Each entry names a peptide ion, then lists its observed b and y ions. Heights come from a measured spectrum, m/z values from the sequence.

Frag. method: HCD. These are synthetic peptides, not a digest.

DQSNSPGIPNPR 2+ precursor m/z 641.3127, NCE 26
175.119 = 1% "y1"; 244.093 = 34% "b2"; 272.172 = 10% "y2"; 331.125 = 9% "b3";
375.716 = 6% "y7²⁺"; 386.215 = 3% "y3"; 419.233 = 3% "y8²⁺"; 445.168 = 5% "b4";
483.267 = 97% "y4"; 519.770 = 2% "y10²⁺"; 532.200 = 26% "b5"; 583.799 = 2% "y11²⁺";
596.352 = 3% "y5"; 653.373 = 9% "y6"; 686.274 = 2% "b7"; 750.426 = 100% "y7";
799.358 = 14% "b8"; 837.458 = 28% "y8"; 951.501 = 16% "y9"; 1010.454 = 1% "b10";
1038.533 = 31% "y10"

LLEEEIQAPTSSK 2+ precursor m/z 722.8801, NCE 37
147.113 = 5% "y1"; 227.175 = 35% "b2"; 234.145 = 8% "y2"; 321.177 = 18% "y3";
356.218 = 7% "b3"; 422.225 = 9% "y4"; 485.261 = 5% "b4"; 519.277 = 100% "y5";
590.314 = 45% "y6"; 614.303 = 4% "b5"; 718.373 = 16% "y7"; 727.387 = 1% "b6";
831.457 = 13% "y8"; 926.483 = 1% "b8"; 960.500 = 9% "y9"; 1089.542 = 8% "y10";
1218.585 = 7% "y11"; 1331.669 = 1% "y12"

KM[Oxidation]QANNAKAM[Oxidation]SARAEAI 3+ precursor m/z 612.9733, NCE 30
132.102 = 11% "y1"; 203.139 = 15% "y2"; 276.138 = 15% "b2"; 352.163 = 17% "b6²⁺";
387.682 = 6% "b7²⁺"; 404.196 = 5% "b3"; 468.234 = 8% "y9²⁺"; 487.248 = 22% "b9²⁺";
532.282 = 30% "y10²⁺"; 559.320 = 13% "y5"; 560.766 = 8% "b10²⁺"; 567.800 = 15% "y11²⁺";
589.276 = 8% "b5"; 604.282 = 16% "b11²⁺"; 624.822 = 8% "y12²⁺"; 630.357 = 17% "y6";
681.843 = 22% "y13²⁺"; 703.319 = 19% "b6"; 717.362 = 85% "y14²⁺"; 774.356 = 38% "b7";
781.391 = 77% "y15²⁺"; 817.891 = 16% "b15²⁺"; 853.409 = 28% "b16²⁺"; 854.909 = 100% "y16²⁺";
864.424 = 41% "y8"; 902.451 = 8% "b8"; 935.461 = 82% "y9"; 1063.556 = 18% "y10"

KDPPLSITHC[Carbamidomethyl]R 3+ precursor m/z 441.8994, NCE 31
175.119 = 8% "y1"; 236.608 = 8% "y3²⁺"; 244.129 = 11% "b2"; 287.132 = 12% "y4²⁺";
335.150 = 11% "y2"; 341.182 = 5% "b3"; 343.674 = 3% "y5²⁺"; 387.190 = 10% "y6²⁺";
438.235 = 7% "b4"; 443.732 = 7% "y7²⁺"; 472.209 = 26% "y3"; 492.258 = 48% "y8²⁺";
540.785 = 100% "y9²⁺"; 551.319 = 7% "b5"; 573.256 = 52% "y4"; 598.298 = 3% "y10²⁺";
638.351 = 18% "b6"; 686.340 = 13% "y5"; 751.435 = 4% "b7"; 773.372 = 36% "y6";
886.456 = 13% "y7"; 983.509 = 25% "y8"